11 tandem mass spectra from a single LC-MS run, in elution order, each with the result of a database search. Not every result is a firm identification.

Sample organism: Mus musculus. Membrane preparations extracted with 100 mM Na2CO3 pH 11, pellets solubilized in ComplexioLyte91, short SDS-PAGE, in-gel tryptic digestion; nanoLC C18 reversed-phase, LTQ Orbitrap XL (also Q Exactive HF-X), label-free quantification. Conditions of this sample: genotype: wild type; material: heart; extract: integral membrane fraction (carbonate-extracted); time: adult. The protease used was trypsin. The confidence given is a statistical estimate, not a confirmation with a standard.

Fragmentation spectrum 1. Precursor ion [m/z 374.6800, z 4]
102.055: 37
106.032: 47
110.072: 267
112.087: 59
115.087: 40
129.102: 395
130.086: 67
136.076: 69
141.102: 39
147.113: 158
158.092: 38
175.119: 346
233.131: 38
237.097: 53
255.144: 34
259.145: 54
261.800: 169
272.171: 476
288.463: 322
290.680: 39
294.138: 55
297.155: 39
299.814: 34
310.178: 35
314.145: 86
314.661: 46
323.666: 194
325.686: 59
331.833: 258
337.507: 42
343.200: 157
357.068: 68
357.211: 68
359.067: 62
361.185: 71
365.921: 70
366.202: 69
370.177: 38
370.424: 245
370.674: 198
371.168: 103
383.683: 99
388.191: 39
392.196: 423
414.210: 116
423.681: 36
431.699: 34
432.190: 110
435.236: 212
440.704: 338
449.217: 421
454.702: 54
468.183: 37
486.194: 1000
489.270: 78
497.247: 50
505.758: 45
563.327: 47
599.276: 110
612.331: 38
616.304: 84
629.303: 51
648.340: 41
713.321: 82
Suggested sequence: [Formyl]-ERGDINHERGER [0.80]
Precursor neutral mass: 1494.691 Da
Assignments:
y1: 175.12
y3: 361.19
y4++: 259.15
y5++: 323.67
y6++: 392.20
y6+++: 261.80
y7++: 449.22
y7+++: 299.81
y8++: 505.76
y8+++: 337.51
b2: 314.15
b3: 371.17
b4: 486.19
b5: 599.28
b6: 713.32
y1-NH3: 158.09
y5-NH3: 629.30
y5-H2O++: 314.66
y6-NH3++: 383.68
y7-NH3++: 440.70
y8-NH3++: 497.25
b4-H2O: 468.18
precursor-H2O++++: 370.18
precursor-NH3++++: 370.42
immonium E: 102.06
immonium H: 110.07
immonium R-NH3: 112.09
precursor-NH3++++ 13C: 370.67

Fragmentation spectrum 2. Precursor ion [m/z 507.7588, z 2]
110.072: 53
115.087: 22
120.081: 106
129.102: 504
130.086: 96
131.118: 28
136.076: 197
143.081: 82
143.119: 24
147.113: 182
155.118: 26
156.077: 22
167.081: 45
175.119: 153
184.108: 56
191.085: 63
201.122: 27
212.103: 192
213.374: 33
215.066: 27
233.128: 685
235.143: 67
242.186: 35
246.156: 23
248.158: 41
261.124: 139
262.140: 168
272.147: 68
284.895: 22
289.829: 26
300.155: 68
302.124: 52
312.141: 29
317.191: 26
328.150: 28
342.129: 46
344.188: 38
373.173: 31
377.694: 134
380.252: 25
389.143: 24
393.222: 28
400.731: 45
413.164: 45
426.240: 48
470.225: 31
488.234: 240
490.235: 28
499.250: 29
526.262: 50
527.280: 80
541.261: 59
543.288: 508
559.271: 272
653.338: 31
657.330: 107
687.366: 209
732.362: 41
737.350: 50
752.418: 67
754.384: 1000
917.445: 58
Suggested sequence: [Formyl]-ADIKAPEDK [0.85]
Explained intensity: 33%; Precursor neutral mass: 1013.503 Da; Order not shown by the fragments: A1-D2, P6-E7
Assignments:
y1: 147.11
y2: 262.14
y4: 488.23
y5: 559.27
y6: 687.37
y6++: 344.19
y7++: 400.73
b2: 215.07
b3: 328.15
b5: 527.28
y1-H2O: 129.10
y1-NH3: 130.09
y3-H2O: 373.17
y4-H2O: 470.23
y5-H2O: 541.26
a3: 300.16
precursor-NH3++: 499.25
PED internal: 342.13
APED internal: 413.16

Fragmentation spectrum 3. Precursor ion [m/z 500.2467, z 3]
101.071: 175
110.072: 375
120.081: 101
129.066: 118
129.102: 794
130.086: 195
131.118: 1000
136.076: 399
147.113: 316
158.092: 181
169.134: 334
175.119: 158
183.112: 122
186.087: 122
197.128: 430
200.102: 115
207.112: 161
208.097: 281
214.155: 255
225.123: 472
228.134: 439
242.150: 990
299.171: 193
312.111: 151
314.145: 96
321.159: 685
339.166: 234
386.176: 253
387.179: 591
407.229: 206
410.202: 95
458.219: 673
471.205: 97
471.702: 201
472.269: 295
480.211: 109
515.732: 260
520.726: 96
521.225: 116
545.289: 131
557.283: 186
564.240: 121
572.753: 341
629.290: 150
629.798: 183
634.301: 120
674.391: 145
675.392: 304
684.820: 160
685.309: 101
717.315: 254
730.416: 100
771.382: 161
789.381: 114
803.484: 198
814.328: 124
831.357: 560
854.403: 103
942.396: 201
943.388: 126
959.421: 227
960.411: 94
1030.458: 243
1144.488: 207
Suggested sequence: LQINAQNC[Carbamidomethyl]VHC[Propionamide]K [0.90]
Explained intensity: 58%; Precursor neutral mass: 1497.718 Da; Order not shown by the fragments: L1-Q2
Assignments:
y1: 147.11
y2: 321.16
y3: 458.22
y4: 557.28
y5: 717.32
y6: 831.36
y7: 959.42
y7++: 480.21
y8: 1030.46
y8++: 515.73
y9: 1144.49
y9++: 572.75
y10++: 629.29
b2: 242.15
y1-H2O: 129.10
y1-NH3: 130.09
y6-NH3: 814.33
y7-NH3: 942.40
y7-NH3++: 471.70
y9-NH3++: 564.24
y11-NH3++: 684.82
b2-NH3: 225.12
a2: 214.16
NA-CO internal: 158.09
NA internal: 186.09
AQ internal: 200.10
IN internal: 228.13
INA internal: 299.17
HC[Propionamide] internal: 312.11
NAQ internal: 314.15
immonium Q: 101.07
immonium H: 110.07

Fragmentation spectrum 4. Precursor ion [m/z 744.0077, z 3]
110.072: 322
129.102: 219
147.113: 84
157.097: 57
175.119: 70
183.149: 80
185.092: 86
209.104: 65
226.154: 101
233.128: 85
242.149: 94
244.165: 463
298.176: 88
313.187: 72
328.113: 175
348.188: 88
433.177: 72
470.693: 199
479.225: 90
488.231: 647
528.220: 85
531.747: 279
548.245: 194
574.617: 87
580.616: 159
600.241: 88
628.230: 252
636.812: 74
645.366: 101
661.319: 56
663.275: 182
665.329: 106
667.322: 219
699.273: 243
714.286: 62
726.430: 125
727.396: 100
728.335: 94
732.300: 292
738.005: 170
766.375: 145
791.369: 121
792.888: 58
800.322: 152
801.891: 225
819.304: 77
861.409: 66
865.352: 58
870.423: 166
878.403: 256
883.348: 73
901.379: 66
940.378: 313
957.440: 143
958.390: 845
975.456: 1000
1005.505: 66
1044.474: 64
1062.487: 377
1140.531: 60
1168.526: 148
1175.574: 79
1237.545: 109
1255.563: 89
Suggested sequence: [Formyl]-SDPYHATTGPLSPSKDC[Carbamidomethyl]GSPK [0.60]; else S[Formyl]DPYHATTGPLSPSKDC[Carbamidomethyl]GSPK [0.25]
Precursor neutral mass: 2229.001 Da
Assignments, taking the likeliest candidate:
y1: 147.11
y2: 244.17
y5: 548.25
y6: 663.28
y7: 791.37
y8: 878.40
y9: 975.46
y9++: 488.23
y10: 1062.49
y10++: 531.75
y11: 1175.57
y12++: 636.81
y13++: 665.33
y15++: 766.38
y16++: 801.89
y17++: 870.42
y19+++: 667.32
b3: 328.11
b5: 628.23
b6: 699.27
b7: 800.32
b9: 958.39
b10++: 528.22
b11: 1168.53
b12: 1255.56
y1-H2O: 129.10
y2-H2O: 226.15
y3-H2O: 313.19
y3-H2O++: 157.10
y9-H2O: 957.44
y9-H2O++: 479.23
y10-H2O: 1044.47
y16-H2O++: 792.89
y17-H2O++: 861.41
b9-H2O: 940.38
b9-H2O++: 470.69
b12-H2O: 1237.55
a5: 600.24
a11: 1140.53
precursor-H2O+++: 738.01
SP internal: 185.09
HA internal: 209.10
PLS internal: 298.18
immonium H: 110.07

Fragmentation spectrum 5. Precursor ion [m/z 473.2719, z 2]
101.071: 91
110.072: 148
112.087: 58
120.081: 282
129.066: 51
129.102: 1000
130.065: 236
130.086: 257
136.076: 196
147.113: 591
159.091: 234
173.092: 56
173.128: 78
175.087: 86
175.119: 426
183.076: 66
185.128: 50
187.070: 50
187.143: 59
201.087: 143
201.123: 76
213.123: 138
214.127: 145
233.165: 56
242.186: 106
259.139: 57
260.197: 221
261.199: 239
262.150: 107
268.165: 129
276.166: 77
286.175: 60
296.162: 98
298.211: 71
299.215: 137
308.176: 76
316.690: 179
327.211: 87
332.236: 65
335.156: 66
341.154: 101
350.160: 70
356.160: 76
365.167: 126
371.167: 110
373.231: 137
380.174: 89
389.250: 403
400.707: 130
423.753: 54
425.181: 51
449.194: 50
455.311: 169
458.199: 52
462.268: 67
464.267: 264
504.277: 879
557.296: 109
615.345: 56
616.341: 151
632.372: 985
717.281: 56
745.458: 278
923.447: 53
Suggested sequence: [Formyl]-TALDKTLR [0.45]; else T[Formyl]ALDKTLR [0.10]; else EAISERIK [0.10]; else [Formyl]-TALKDTLR [0.10]
Precursor neutral mass: 944.529 Da
Assignments, taking the likeliest candidate:
y1: 175.12
y3: 389.25
y5: 632.37
y5++: 316.69
y6: 745.46
y6++: 373.23
b2: 201.09
b5: 557.30
y5-NH3: 615.35
y5-NH3++: 308.18
b2-H2O: 183.08
b3-H2O: 296.16
a2: 173.09
a3: 286.18
precursor-H2O++: 464.27
immonium R-NH3: 112.09

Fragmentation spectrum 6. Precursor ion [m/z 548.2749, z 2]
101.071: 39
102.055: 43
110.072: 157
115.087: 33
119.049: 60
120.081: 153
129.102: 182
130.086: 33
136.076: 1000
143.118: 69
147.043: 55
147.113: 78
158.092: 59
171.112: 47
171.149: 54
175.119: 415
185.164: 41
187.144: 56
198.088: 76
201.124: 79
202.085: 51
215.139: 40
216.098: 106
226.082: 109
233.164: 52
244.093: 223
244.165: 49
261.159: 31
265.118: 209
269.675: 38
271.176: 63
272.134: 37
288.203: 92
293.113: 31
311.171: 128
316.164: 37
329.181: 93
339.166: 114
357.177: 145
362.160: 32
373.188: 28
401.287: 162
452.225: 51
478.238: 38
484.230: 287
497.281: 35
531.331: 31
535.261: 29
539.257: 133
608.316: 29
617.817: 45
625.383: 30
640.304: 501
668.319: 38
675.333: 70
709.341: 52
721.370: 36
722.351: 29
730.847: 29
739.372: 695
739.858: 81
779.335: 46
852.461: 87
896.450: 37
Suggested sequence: [Formyl]-NTIVTSYNR [0.70]; else NT[Formyl]IVTSYNR [0.20]
Precursor neutral mass: 1094.535 Da
Assignments, taking the likeliest candidate:
y1: 175.12
y3: 452.23
y4: 539.26
y5: 640.30
y6: 739.37
y7: 852.46
b2: 244.09
b3: 357.18
y1-NH3: 158.09
y2-NH3: 272.13
y6-H2O: 721.37
y6-NH3: 722.35
b2-H2O: 226.08
b3-H2O: 339.17
a2: 216.10
a3: 329.18
TI-CO internal: 187.14
VT internal: 201.12
TI internal: 215.14
immonium Y: 136.08

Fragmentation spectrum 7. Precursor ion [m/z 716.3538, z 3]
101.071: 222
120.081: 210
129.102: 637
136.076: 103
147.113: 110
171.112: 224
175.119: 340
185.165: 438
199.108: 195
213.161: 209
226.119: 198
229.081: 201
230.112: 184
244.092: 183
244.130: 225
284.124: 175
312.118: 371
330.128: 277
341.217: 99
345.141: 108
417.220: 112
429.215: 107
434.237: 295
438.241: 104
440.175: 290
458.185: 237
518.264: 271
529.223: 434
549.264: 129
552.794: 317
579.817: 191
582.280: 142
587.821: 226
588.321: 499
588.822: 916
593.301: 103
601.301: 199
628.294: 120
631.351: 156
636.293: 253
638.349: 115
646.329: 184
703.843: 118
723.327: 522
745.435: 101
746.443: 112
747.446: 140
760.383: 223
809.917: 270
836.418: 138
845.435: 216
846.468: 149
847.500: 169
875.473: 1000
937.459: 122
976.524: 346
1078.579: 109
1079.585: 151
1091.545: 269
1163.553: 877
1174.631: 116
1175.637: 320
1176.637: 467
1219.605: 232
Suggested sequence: [Formyl]-EATQAVLDKPETLSSDASTR [0.90]
Explained intensity: 37%; Precursor neutral mass: 2146.040 Da; Order not shown by the fragments: E1-A2, P10-E11, A17-T19
Assignments:
y1: 175.12
y4: 434.24
y5: 549.26
y6: 636.29
y7: 723.33
y8: 836.42
y9: 937.46
y11: 1163.55
y11++: 582.28
y12++: 646.33
y13++: 703.84
y14++: 760.38
y15++: 809.92
y16++: 845.44
b2: 229.08
b3: 330.13
b4: 458.19
b5: 529.22
b6: 628.29
b3-H2O: 312.12
b4-H2O: 440.18
immonium Q: 101.07

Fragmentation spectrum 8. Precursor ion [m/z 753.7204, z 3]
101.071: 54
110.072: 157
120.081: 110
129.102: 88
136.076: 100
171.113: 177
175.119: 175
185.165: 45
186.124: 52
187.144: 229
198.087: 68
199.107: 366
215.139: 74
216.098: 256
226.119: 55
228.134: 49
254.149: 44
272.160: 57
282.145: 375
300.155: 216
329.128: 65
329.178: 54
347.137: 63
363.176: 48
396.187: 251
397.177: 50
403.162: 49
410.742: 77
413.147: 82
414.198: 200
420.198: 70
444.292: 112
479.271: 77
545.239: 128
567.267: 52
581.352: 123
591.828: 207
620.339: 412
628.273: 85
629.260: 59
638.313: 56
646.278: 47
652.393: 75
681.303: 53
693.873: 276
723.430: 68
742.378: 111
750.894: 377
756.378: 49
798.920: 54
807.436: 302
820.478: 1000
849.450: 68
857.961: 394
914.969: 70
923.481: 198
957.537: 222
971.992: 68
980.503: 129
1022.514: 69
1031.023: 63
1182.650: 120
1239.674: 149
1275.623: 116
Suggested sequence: [Formyl]-AVTNMTLNFGPQHPAAHGVLR [0.85]
Explained intensity: 90%; Precursor neutral mass: 2258.139 Da; Order not shown by the fragments: A1-V2, P11-Q12, G18-L20
Assignments:
y1: 175.12
y4: 444.29
y5: 581.35
y6: 652.39
y7: 723.43
y8: 820.48
y8++: 410.74
y9: 957.54
y9++: 479.27
y11: 1182.65
y11++: 591.83
y12: 1239.67
y12++: 620.34
y13++: 693.87
y14++: 750.89
y15++: 807.44
y16++: 857.96
y17++: 923.48
y18++: 980.50
y19++: 1031.02
b2: 199.11
b3: 300.16
b4: 414.20
b5: 545.24
y14-NH3++: 742.38
y15-NH3++: 798.92
y16-NH3++: 849.45
y17-NH3++: 914.97
y18-NH3++: 971.99
y19-NH3++: 1022.51
b3-H2O: 282.15
b4-H2O: 396.19
b6-H2O: 628.27
b6-NH3: 629.26
a2: 171.11
a3: 272.16
TL-CO internal: 187.14
TN-H2O internal: 198.09
TL internal: 215.14
TN internal: 216.10
PQ internal: 226.12
LN internal: 228.13
TNM-H2O internal: 329.13
TNM internal: 347.14
PQH internal: 363.18
GPQH internal: 420.20
immonium Q: 101.07
immonium H: 110.07
immonium F: 120.08

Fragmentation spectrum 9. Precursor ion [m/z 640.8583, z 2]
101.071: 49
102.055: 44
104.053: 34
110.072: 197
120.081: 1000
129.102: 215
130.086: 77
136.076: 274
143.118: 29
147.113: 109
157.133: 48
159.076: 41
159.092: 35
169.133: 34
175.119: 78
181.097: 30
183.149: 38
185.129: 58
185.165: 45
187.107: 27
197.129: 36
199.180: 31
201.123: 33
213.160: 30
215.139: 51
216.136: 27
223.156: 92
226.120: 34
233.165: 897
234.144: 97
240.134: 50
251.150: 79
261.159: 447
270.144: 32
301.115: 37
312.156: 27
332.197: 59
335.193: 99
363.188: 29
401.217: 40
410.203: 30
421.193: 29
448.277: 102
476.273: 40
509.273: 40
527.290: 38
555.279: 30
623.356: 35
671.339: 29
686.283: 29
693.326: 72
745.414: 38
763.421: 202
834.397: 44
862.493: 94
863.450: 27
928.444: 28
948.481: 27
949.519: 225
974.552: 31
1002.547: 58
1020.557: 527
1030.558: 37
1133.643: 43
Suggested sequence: FLASVS[Formyl]TVLTSK [0.40]; else FLASVST[Formyl]VLTSK [0.25]; else FIASVST[Formyl]VLTSK [0.25]
Precursor neutral mass: 1279.702 Da
Assignments, taking the likeliest candidate:
y1: 147.11
y2: 234.14
y3: 335.19
y4: 448.28
y7: 763.42
y8: 862.49
y9: 949.52
y10: 1020.56
y11: 1133.64
b2: 261.16
b3: 332.20
y1-H2O: 129.10
y1-NH3: 130.09
y2-H2O: 216.14
y7-H2O: 745.41
y10-H2O: 1002.55
b4-H2O: 401.22
a2: 233.17
LA-CO internal: 157.13
AS internal: 159.08
LA internal: 185.13
VL-CO internal: 185.17
SV internal: 187.11
LT-H2O internal: 197.13
TV internal: 201.12
VL internal: 213.16
LT internal: 215.14
immonium F: 120.08

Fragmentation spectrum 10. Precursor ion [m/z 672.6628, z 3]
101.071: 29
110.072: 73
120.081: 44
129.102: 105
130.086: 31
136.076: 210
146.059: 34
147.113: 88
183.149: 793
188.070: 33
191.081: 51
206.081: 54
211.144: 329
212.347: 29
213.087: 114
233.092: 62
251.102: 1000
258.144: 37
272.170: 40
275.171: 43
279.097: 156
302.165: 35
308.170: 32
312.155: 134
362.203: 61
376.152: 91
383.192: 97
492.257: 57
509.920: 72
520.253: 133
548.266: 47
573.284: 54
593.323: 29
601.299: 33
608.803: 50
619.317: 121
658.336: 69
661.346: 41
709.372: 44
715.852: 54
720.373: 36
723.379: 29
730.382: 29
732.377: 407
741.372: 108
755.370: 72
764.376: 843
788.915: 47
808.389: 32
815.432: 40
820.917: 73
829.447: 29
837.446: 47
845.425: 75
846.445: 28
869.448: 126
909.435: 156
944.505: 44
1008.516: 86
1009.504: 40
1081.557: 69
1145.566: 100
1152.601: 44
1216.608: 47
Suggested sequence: DYPLPDVAHVTM[Oxidation]LS[Formyl]ASQK [0.85]
Explained intensity: 86%; Precursor neutral mass: 2014.967 Da; Order not shown by the fragments: D1-Y2, S14-A15
Assignments:
y1: 147.11
y2: 275.17
y3: 362.20
y5: 548.27
y6: 661.35
y7: 808.39
y8: 909.44
y9: 1008.52
y10: 1145.57
y10++: 573.28
y11: 1216.61
y11++: 608.80
y12++: 658.34
y13++: 715.85
y14++: 764.38
y15++: 820.92
y16++: 869.45
b2: 279.10
b3: 376.15
y1-H2O: 129.10
y1-NH3: 130.09
y2-NH3: 258.14
y9-CH4SO: 944.51
y10-CH4SO: 1081.56
y11-CH4SO: 1152.60
y14-CH4SO++: 732.38
y14-H2O++: 755.37
y15-CH4SO++: 788.92
y16-CH4SO++: 837.45
a2: 251.10
PL-CO internal: 183.15
PL internal: 211.14
PD internal: 213.09
VAH internal: 308.17
PDV internal: 312.16
PDVA internal: 383.19
PDVAH internal: 520.25
PDVAHV internal: 619.32
immonium Q: 101.07
immonium H: 110.07
immonium Y: 136.08

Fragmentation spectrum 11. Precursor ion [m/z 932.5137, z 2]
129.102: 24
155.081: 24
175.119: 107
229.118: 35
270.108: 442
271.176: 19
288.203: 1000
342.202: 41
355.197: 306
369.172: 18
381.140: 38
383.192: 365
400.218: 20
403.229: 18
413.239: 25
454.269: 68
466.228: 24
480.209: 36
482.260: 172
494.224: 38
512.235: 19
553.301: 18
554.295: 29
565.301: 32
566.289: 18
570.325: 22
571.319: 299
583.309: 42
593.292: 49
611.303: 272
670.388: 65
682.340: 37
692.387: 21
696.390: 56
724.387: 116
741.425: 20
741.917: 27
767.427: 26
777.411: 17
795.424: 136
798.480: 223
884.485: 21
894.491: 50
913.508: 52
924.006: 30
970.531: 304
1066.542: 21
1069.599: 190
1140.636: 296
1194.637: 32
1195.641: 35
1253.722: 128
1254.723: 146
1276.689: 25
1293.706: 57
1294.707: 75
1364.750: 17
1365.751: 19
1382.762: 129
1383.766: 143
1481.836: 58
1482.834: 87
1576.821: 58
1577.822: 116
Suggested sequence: PGDIVEIAVGDKVPADIR [0.99]
Explained intensity: 92%; Precursor neutral mass: 1863.013 Da; Order not shown by the fragments: P1-G2, P14-A15
Assignments:
y1: 175.12
y2: 288.20
y3: 403.23
y5: 571.32
y6: 670.39
y7: 798.48
y8: 913.51
y9: 970.53
y10: 1069.60
y11: 1140.64
y12: 1253.72
y13: 1382.76
y14: 1481.84
y14++: 741.43
b2: 155.08
b3: 270.11
b4: 383.19
b5: 482.26
b6: 611.30
b7: 724.39
b8: 795.42
b9: 894.49
b11: 1066.54
b12: 1194.64
b13: 1293.71
b16: 1576.82
y2-NH3: 271.18
y5-NH3: 554.30
y13-H2O: 1364.75
b6-H2O: 593.29
b8-H2O: 777.41
a4: 355.20
a5: 454.27
a6: 583.31
a7: 696.39
a8: 767.43
precursor-NH3++: 924.01
DI internal: 229.12
IVE internal: 342.20
VGDK internal: 400.22
VEIA internal: 413.24
b12 13C: 1195.64
y12 13C: 1254.72
b13 13C: 1294.71
y13-H2O 13C: 1365.75
y13 13C: 1383.77
y14 13C: 1482.83